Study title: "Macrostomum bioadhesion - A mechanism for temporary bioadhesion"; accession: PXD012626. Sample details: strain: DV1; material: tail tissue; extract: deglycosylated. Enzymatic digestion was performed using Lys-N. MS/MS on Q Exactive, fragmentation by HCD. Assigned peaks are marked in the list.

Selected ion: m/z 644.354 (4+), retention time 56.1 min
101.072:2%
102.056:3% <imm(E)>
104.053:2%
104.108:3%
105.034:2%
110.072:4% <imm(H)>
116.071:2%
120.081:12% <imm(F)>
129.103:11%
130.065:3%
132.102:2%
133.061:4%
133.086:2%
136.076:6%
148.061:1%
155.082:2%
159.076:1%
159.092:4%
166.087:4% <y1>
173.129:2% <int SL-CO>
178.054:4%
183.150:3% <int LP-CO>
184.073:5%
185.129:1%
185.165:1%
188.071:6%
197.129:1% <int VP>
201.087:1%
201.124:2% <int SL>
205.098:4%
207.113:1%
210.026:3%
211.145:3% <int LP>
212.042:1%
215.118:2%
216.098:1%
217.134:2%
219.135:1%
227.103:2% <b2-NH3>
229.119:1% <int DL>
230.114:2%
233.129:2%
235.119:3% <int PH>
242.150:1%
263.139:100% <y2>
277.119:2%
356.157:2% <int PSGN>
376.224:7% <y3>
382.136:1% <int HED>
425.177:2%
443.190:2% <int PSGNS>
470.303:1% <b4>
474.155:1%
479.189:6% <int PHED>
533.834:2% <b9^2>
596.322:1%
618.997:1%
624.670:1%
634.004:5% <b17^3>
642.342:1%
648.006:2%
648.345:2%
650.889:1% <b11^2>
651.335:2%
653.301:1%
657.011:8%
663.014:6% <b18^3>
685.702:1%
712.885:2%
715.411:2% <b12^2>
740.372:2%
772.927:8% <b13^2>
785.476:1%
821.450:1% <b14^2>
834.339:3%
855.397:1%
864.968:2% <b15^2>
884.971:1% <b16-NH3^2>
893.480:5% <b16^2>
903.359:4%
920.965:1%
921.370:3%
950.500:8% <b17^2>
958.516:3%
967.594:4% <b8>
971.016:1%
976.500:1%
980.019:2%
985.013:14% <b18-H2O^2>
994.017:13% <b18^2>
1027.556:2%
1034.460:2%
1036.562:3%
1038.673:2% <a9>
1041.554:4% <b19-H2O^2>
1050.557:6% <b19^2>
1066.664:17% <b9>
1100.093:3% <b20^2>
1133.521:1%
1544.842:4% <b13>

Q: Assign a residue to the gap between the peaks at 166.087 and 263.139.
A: Difference 97.052, in line with proline (P) (residue mass 97.053).

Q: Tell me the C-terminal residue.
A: F = phenylalanine.

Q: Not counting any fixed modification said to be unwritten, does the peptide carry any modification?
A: None to report.

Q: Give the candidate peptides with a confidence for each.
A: KDLIRDLIVPHEDPSGNSLVLPF
Reliability: confident

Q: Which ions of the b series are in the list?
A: b4, b8, b9, b11, b12, b13, b14, b15, b16, b17, b18, b19 and b20.

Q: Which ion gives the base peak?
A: The m/z 263.139 peak is y2, meaning the last 2 residues (PF), charge 1+.

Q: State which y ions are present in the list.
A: y1, y2 and y3.

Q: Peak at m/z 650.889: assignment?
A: m/z 650.889: b11^2, the first 11 residues (KDLIRDLIVPH), charge 2+.